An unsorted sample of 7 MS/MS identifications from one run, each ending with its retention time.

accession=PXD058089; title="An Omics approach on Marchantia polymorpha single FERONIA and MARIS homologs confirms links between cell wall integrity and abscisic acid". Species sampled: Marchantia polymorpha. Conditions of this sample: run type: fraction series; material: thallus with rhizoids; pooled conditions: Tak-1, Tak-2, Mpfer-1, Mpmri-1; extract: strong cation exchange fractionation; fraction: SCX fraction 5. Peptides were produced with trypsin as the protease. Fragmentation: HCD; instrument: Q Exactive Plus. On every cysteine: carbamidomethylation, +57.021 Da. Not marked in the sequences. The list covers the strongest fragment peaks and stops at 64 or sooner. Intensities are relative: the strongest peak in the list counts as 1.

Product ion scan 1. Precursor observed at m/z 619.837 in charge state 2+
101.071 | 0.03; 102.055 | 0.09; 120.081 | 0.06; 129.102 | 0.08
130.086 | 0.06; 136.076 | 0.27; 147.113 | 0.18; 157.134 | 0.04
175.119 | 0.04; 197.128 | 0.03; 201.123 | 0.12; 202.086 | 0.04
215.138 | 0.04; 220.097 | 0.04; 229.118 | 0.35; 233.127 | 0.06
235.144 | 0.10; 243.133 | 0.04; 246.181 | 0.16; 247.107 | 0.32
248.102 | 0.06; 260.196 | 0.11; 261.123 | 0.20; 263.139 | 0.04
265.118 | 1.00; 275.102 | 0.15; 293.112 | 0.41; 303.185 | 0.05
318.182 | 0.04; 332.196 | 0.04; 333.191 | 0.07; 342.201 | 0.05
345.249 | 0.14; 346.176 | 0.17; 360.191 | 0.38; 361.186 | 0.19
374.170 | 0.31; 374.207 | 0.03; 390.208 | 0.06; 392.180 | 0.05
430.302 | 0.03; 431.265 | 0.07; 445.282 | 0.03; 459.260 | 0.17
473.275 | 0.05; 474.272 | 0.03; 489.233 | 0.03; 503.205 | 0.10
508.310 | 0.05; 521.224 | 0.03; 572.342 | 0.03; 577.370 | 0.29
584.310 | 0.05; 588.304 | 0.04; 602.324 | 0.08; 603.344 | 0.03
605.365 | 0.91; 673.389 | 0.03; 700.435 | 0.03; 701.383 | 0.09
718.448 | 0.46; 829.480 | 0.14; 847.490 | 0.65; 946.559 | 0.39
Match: EYVELPYVVK (prob. 0.99)
Peak identities:
* 102.055 = a1
* 129.102 = y1-H2O
* 130.086 = y1-NH3
* 136.076 = imm. Y
* 147.113 = y1
* 201.123 = int(VE-CO)
* 215.138 = int(EL-CO)
* 229.118 = int(VE)
* 233.127 = int(PY-CO)
* 235.144 = int(YV-CO)
* 243.133 = int(EL)
* 246.181 = y2
* 261.123 = int(PY)
* 263.139 = int(YV)
* 265.118 = a2
* 275.102 = b2-H2O
* 293.112 = b2
* 303.185 = y5++
* 342.201 = int(VEL)
* 345.249 = y3
* 360.191 = int(PYV)
* 374.170 = b3-H2O
* 374.207 = int(LPY)
* 392.180 = b3
* 459.260 = int(PYVV)
* 473.275 = int(LPYV)
* 508.310 = y4
* 521.224 = b4
* 605.365 = y5
* 718.448 = y6
* 829.480 = y7-H2O
* 847.490 = y7
* 946.559 = y8
RT: 79.2 min

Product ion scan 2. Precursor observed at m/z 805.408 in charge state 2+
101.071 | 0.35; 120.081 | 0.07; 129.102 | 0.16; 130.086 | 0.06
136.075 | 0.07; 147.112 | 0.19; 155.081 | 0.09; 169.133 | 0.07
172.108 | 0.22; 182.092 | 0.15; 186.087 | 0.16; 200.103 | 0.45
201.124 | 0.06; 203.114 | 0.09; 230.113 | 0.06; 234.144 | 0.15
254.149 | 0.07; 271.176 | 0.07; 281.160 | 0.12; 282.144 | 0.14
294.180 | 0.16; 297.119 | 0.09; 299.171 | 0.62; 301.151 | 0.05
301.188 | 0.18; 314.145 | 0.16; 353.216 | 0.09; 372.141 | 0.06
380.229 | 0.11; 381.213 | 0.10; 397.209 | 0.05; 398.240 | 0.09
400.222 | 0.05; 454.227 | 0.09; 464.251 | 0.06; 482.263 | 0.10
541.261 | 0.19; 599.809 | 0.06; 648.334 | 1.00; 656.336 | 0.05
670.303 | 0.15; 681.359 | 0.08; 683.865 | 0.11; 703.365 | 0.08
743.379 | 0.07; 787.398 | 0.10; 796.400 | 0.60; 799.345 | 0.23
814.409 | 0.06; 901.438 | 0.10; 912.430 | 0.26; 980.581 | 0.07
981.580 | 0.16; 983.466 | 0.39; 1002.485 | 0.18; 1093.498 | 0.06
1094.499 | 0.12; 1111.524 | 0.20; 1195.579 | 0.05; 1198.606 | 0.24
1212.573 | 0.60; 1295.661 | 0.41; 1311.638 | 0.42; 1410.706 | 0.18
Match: QAVVTQALEESGYSK (prob. 0.99)
Peak identities:
* 101.071 = a1
* 129.102 = y1-H2O
* 130.086 = y1-NH3
* 136.075 = imm. Y
* 147.112 = y1
* 172.108 = a2
* 182.092 = b2-H2O
* 200.103 = b2
* 201.124 = int(VT)
* 230.113 = int(TQ)
* 234.144 = y2
* 271.176 = a3
* 281.160 = b3-H2O
* 282.144 = b3-NH3
* 299.171 = b3
* 301.151 = int(TQA)
* 380.229 = b4-H2O
* 381.213 = b4-NH3
* 397.209 = y3
* 398.240 = b4
* 454.227 = y4
* 482.263 = b5-NH3
* 541.261 = y5
* 670.303 = y6
* 681.359 = b7-NH3
* 796.400 = prec-H2O++
* 799.345 = y7
* 912.430 = y8
* 983.466 = y9
* 1094.499 = y10-NH3
* 1111.524 = y10
* 1212.573 = y11
* 1311.638 = y12
* 1410.706 = y13
RT: 66.3 min

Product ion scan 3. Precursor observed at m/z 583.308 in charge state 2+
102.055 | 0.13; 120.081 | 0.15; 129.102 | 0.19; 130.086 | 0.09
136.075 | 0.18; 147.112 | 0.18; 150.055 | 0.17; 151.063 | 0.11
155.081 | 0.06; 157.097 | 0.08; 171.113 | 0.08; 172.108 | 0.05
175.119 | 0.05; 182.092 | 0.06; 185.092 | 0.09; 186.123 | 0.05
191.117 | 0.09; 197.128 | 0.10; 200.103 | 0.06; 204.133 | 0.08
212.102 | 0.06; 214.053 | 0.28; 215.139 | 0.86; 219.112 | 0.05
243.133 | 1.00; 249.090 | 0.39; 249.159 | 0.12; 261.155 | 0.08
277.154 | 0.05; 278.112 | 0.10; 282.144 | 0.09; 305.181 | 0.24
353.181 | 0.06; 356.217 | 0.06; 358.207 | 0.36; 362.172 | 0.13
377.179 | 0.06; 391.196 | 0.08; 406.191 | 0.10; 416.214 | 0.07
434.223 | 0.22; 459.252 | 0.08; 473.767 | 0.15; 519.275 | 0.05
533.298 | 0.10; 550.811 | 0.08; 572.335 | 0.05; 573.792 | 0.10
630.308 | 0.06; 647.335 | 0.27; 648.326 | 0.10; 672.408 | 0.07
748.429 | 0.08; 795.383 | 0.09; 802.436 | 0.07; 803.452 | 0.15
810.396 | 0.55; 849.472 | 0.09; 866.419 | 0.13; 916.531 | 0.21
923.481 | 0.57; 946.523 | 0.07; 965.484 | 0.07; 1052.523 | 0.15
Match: LEIYNVETGK (prob. 0.99)
Peak identities:
* 102.055 = imm. E
* 129.102 = y1-H2O
* 130.086 = y1-NH3
* 136.075 = imm. Y
* 147.112 = y1
* 186.123 = y2-H2O
* 204.133 = y2
* 215.139 = a2
* 243.133 = b2
* 249.159 = int(IY-CO)
* 277.154 = int(IY)
* 278.112 = int(YN)
* 305.181 = y3
* 356.217 = b3
* 377.179 = int(YNV)
* 391.196 = int(IYN)
* 416.214 = y4-H2O
* 434.223 = y4
* 519.275 = b4
* 630.308 = y6-NH3
* 647.335 = y6
* 810.396 = y7
* 923.481 = y8
* 1052.523 = y9
RT: 58.9 min

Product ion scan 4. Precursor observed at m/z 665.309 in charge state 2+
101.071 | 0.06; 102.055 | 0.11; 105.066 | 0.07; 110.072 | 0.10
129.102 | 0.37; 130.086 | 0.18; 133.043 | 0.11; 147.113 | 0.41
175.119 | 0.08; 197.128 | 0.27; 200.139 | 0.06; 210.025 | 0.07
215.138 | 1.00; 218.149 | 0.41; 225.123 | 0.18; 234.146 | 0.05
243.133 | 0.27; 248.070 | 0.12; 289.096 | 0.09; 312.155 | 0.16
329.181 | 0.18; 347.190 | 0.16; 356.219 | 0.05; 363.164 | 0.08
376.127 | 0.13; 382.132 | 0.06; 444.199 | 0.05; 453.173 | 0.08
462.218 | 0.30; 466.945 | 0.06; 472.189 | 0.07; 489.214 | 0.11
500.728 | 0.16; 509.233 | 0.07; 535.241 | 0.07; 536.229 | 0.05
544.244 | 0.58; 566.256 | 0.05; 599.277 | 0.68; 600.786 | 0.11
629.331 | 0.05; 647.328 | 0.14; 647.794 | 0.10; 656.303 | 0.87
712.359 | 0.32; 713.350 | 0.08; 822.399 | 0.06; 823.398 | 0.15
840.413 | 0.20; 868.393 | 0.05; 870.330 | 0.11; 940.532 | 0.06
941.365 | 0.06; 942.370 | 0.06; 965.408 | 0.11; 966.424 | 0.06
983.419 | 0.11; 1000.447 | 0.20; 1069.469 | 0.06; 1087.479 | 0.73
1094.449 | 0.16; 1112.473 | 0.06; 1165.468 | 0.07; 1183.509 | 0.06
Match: ELSCQIHDEAK (prob. 0.99)
Peak identities:
* 101.071 = imm. Q
* 102.055 = a1
* 110.072 = imm. H
* 129.102 = y1-H2O
* 130.086 = y1-NH3
* 133.043 = imm. C(cam)
* 147.113 = y1
* 200.139 = y2-H2O
* 215.138 = a2
* 218.149 = y2
* 225.123 = b2-H2O
* 243.133 = b2
* 248.070 = int(SC)
* 289.096 = int(CQ)
* 312.155 = b3-H2O
* 329.181 = y3-H2O
* 347.190 = y3
* 376.127 = int(SCQ)
* 382.132 = int(HDE)
* 453.173 = int(HDEA)
* 462.218 = y4
* 472.189 = b4-H2O
* 489.214 = int(LSCQ)
* 500.728 = y8++
* 535.241 = y9-H2O++
* 544.244 = y9++
* 599.277 = y5
* 600.786 = y10++
* 656.303 = prec-H2O++
* 712.359 = y6
* 823.398 = y7-NH3
* 840.413 = y7
* 868.393 = b7
* 965.408 = b8-H2O
* 983.419 = b8
* 1000.447 = y8
* 1069.469 = y9-H2O
* 1087.479 = y9
* 1094.449 = b9-H2O
* 1112.473 = b9
* 1183.509 = b10
RT: 25.7 min

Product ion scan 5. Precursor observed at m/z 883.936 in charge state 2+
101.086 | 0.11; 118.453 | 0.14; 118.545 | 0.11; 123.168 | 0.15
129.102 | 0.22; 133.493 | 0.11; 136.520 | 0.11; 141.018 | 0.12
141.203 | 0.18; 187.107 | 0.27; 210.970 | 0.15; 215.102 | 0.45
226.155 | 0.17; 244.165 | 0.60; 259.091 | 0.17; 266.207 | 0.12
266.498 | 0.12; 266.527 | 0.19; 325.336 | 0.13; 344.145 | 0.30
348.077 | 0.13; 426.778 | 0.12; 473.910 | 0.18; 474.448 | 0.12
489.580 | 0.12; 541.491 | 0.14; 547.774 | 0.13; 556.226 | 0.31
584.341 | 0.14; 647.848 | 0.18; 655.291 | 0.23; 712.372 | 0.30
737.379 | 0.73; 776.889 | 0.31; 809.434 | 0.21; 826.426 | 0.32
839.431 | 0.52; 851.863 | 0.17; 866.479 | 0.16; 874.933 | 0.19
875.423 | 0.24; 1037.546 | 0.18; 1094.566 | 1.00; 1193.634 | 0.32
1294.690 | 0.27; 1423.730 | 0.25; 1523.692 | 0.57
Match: DVEETVGGNGPRPSGAPK (prob. 0.99)
Peak identities:
* 129.102 = y1-H2O
* 187.107 = a2
* 215.102 = b2
* 226.155 = y2-H2O
* 244.165 = y2
* 259.091 = int(EE)
* 344.145 = b3
* 556.226 = b5-H2O
* 647.848 = y14++
* 655.291 = b6-H2O
* 712.372 = y15++
* 776.889 = y16++
* 826.426 = y17++
* 866.479 = y9
* 874.933 = prec-H2O++
* 875.423 = prec-NH3++
* 1037.546 = y11
* 1094.566 = y12
* 1193.634 = y13
* 1294.690 = y14
* 1423.730 = y15
* 1523.692 = b16
RT: 38.0 min

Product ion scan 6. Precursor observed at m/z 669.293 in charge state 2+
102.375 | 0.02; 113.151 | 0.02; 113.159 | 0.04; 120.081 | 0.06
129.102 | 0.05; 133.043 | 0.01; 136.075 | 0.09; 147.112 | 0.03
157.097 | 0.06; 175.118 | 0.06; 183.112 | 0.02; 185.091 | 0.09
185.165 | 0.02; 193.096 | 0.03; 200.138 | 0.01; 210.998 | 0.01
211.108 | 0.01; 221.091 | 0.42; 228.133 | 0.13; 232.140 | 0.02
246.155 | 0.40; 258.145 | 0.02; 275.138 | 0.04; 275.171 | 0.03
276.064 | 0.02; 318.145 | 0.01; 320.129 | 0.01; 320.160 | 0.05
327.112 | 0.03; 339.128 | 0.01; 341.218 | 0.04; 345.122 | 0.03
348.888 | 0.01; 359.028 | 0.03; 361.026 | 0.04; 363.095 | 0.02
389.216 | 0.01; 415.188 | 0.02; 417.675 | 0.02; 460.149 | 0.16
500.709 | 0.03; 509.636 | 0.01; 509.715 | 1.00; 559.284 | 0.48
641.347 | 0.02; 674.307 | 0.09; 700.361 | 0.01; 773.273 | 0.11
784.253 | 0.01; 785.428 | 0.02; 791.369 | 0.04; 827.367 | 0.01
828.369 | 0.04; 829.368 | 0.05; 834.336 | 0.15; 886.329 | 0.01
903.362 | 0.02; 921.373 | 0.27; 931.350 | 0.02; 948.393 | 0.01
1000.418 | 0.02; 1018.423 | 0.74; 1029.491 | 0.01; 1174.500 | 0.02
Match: YGVPSCDPTDAR (prob. 0.99)
Peak identities:
* 129.102 = int(GV-CO)
* 133.043 = imm. C(cam)
* 136.075 = imm. Y
* 157.097 = int(GV)
* 175.118 = y1
* 185.091 = int(PS)
* 193.096 = a2
* 221.091 = b2
* 246.155 = y2
* 276.064 = int(CD)
* 320.160 = b3
* 327.112 = int(PSC-H2O)
* 345.122 = int(PSC)
* 363.095 = int(SCD)
* 417.675 = y7++
* 460.149 = int(PSCD)
* 500.709 = y9-H2O++
* 509.715 = y9++
* 559.284 = y5
* 674.307 = y6
* 834.336 = y7
* 903.362 = y8-H2O
* 921.373 = y8
* 1000.418 = y9-H2O
* 1018.423 = y9
RT: 43.3 min

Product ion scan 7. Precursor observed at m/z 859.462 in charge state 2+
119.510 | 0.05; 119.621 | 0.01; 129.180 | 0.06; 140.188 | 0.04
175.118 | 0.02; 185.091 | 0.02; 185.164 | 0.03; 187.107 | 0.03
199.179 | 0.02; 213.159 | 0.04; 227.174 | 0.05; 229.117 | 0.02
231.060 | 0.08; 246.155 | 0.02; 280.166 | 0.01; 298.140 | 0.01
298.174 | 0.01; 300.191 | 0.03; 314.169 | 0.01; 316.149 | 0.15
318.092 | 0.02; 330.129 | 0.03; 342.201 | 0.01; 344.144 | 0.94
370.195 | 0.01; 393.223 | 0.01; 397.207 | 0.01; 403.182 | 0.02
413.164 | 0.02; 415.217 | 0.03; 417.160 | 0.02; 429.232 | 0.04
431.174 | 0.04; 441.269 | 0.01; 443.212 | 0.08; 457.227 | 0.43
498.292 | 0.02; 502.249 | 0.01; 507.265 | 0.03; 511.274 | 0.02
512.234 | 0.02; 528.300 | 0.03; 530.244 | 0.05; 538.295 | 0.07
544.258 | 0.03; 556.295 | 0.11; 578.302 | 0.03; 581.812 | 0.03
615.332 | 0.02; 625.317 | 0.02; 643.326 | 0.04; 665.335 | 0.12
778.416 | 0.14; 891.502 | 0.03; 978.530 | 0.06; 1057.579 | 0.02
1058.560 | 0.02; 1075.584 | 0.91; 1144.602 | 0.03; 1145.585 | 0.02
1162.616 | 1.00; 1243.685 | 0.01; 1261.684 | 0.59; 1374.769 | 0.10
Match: DDIIVSPSILSANFAR (prob. 0.99)
Peak identities:
* 175.118 = y1
* 185.091 = int(SP)
* 185.164 = int(IV-CO)
* 187.107 = int(VS)
* 199.179 = int(II-CO)
* 213.159 = int(IV)
* 227.174 = int(II)
* 229.117 = int(DI)
* 231.060 = b2
* 246.155 = y2
* 280.166 = int(PSI-H2O)
* 298.174 = int(PSI)
* 300.191 = int(IVS)
* 316.149 = a3
* 342.201 = int(DII)
* 344.144 = b3
* 393.223 = y3
* 429.232 = a4
* 441.269 = int(DIIV)
* 457.227 = b4
* 498.292 = int(PSILS)
* 507.265 = y4
* 528.300 = a5
* 538.295 = y10++
* 556.295 = b5
* 578.302 = y5
* 581.812 = y11++
* 615.332 = a6
* 625.317 = b6-H2O
* 643.326 = b6
* 665.335 = y6
* 778.416 = y7
* 891.502 = y8
* 978.530 = y9
* 1057.579 = y10-H2O
* 1058.560 = y10-NH3
* 1075.584 = y10
* 1144.602 = y11-H2O
* 1145.585 = y11-NH3
* 1162.616 = y11
* 1243.685 = y12-H2O
* 1261.684 = y12
* 1374.769 = y13
RT: 90.7 min